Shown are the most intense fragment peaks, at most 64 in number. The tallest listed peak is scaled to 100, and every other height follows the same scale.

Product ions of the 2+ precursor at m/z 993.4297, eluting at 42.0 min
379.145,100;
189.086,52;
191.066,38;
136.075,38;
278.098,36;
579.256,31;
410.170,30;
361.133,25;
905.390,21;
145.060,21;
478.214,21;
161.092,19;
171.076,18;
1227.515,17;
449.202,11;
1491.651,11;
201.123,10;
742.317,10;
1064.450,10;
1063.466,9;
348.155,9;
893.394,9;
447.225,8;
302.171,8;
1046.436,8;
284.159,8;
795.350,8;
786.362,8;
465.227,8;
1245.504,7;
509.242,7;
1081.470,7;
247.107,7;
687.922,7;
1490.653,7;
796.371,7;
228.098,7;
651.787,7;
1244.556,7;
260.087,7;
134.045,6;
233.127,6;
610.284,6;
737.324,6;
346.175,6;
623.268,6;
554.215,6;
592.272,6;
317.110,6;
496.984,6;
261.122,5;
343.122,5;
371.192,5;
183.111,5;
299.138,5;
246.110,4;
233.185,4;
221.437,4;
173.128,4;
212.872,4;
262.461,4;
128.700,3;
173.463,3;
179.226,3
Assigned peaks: y1 +D (134.045), y2 +G (191.066), y3 +S (278.098), y4 +T (379.145), y5 +V (478.214), y6 +T (579.256), y7 +Y (742.317), y8 +Y (905.390), b2 +TS (189.086), b4 +PY (449.202), b6 +SS (623.268), b11 (1081.470), b12 +Y (1244.556), y3-H2O (260.087), y4-H2O (361.133), b2-H2O (171.076), b11-H2O (1063.466), b11-NH3 (1064.450), b12-NH3 (1227.515), b14-H2O (1490.653), a2 (161.092), internal-SG (145.060), internal-TV-CO (173.128), internal-TV-H2O (183.111), internal-TV (201.123), internal-GTS-H2O (228.098), internal-PY-CO (233.127), internal-GTS (246.110), internal-PY (261.122), internal-TVT-H2O (284.159), internal-TVT (302.171), internal-SPY (348.155), Imm-Y (136.075), b14-H2O M+1 (1491.651)
Candidate: TSPYSSNGTSVYYTVTSGD (almost certain, 99%)
Mods: none
Chemical formula: C85H124N20O35
Theoretical neutral mass: 1984.8538 Da
Error: -4.5 ppm
Share of listed intensity explained: 75%
Backbone bonds with an ion: 11 of 18
Taxon: Homo sapiens
Order not fixed by the main ion series: T1-S2, P3-Y4, N7-V11

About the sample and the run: Sample source (organism): Homo sapiens. The fragmentation method was HCD.